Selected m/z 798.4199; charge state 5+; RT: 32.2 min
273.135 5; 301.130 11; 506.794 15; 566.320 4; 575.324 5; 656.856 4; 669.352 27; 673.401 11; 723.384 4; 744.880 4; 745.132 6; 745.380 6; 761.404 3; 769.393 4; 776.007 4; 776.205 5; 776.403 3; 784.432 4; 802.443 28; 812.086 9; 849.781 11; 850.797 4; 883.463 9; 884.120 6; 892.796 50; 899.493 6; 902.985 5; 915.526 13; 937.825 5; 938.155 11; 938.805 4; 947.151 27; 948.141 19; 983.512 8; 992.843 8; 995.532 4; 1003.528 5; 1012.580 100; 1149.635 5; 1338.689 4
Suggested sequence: SVPGRPENTRLPRWPFDQATAGLEYHPIETARVNL, high, 90%
Modifications: none
Precursor error: +3.2 ppm
Explained intensity: 79%
Backbone bonds with an ion: 11 of 34
Source protein: Putative Vitamin B12 transporter BtuB (NITMOv2_1830, A0A0K2GBC1)
Location: 567-601
Stretches of unproven order: S1-E7, N8-D17, Q18-T20, A21-G22, T30-L35
Fragment assignments:
y6	673.401
y7	802.443
y8	915.526
y9	1012.580
y9++	506.794
y10	1149.635
y10++	575.324
y11++	656.856
b7	723.384
b17++	1003.528
b17+++	669.352
b20+++	769.393
b22+++	812.086
b23+++	849.781
b24++	1338.689
b24+++	892.796
b25+++	947.151
b26+++	992.843
y7-H2O	784.432
y10-H2O++	566.320
y16-H2O++	883.463
y18-NH3++	983.512
internal YH-CO	273.135
internal YH	301.130

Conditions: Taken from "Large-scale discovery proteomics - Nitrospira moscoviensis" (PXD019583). This one is from Nitrospira moscoviensis. Recorded for this sample: strain: M-1; genome: NZ_CP011801.1; material: cells; medium: NOB mineral salts medium with nitrite; setting: membrane bioreactor, steady state; extract: membrane protein fraction (DDM solubilised). The digesting enzyme was chymotrypsin. Instrument | Q Exactive.